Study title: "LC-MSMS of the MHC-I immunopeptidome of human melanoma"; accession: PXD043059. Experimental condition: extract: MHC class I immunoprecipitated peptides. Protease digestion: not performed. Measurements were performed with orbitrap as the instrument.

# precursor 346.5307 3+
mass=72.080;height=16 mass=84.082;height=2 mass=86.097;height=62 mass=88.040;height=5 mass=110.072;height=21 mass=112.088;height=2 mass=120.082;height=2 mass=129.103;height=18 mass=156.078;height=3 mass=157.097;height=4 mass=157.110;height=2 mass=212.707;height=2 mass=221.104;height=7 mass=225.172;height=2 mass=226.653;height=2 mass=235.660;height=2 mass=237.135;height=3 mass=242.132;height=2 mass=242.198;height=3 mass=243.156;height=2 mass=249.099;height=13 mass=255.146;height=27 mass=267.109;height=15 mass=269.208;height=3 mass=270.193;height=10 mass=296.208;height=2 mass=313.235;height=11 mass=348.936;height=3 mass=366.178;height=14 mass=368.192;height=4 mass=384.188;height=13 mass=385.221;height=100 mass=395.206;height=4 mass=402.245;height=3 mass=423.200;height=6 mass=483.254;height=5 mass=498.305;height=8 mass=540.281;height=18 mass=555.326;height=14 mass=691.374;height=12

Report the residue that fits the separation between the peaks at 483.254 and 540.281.
Gap: 57.027 | Match: glycine (G) | Residue mass: 57.021

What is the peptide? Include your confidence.
RLDIGVEHV
Certainty: confident

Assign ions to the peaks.
255.146 (y2), 384.188 (y3), 483.254 (y4), 242.132 (y4^2), 540.281 (y5), 270.193 (b2), 385.221 (b3), 498.305 (b4), 555.326 (b5), 237.135 (y2-H2O), 366.178 (y3-H2O), 368.192 (b3-NH3), 242.198 (a2), 129.103 (int(GV-CO)), 157.097 (int(GV)), 249.099 (int(EH-H2O)), 267.109 (int(EH)), 423.200 (int(GVEH)), 72.080 (imm. V), 86.097 (imm. L/I), 88.040 (imm. D), 110.072 (imm. H), 112.088 (imm. R-NH3)

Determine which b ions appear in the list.
b2, b3, b4 and b5.

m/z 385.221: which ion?
The signal at m/z 385.221 corresponds to b3, namely the first 3 residues (RLD), charge 1+.

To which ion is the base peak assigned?
You are looking at b3 at m/z 385.221, which corresponds to the first 3 residues (RLD), charge 1+.

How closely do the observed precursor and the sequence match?
The deviation from the calculated m/z of 346.5295 is +3.6 ppm.